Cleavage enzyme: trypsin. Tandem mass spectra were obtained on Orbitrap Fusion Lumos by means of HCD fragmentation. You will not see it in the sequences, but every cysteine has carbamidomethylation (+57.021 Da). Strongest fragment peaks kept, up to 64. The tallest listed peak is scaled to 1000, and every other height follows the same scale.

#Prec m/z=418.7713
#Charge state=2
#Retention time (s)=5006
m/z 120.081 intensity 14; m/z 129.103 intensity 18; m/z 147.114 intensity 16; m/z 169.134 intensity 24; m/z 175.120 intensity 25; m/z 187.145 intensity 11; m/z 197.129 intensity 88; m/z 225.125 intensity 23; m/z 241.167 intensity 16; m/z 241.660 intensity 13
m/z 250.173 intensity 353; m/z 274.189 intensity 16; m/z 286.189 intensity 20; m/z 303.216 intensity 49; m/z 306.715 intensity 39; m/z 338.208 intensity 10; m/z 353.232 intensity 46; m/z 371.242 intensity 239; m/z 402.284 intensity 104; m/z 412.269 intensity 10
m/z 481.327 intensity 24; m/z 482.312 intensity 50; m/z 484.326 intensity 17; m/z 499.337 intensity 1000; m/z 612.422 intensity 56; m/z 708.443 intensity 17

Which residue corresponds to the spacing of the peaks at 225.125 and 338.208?
The gap equals 113.083 and corresponds to leucine or isoleucine (L/I), which has a residue mass of 113.084.

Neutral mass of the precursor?
835.528 Da; that is (m/z − 1.00728) times 2.

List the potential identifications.
(pyro)-QLLPVRK 0.99

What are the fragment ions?
  129.103 y(1)-H2O
  147.114 y(1)
  197.129 a(2)
  225.125 b(2)
  241.660 y(4)-NH3^2+
  250.173 y(4)^2+
  286.189 y(2)-NH3
  303.216 y(2)
  306.715 y(5)^2+
  338.208 b(3)
  353.232 internal PVR
  402.284 y(3)
  481.327 y(4)-H2O
  482.312 y(4)-NH3
  499.337 y(4)
  612.422 y(5)

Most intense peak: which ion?
The m/z 499.337 peak is y(4), meaning the last 4 residues (PVRK), charge 1+.

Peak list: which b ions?
b2 and b3.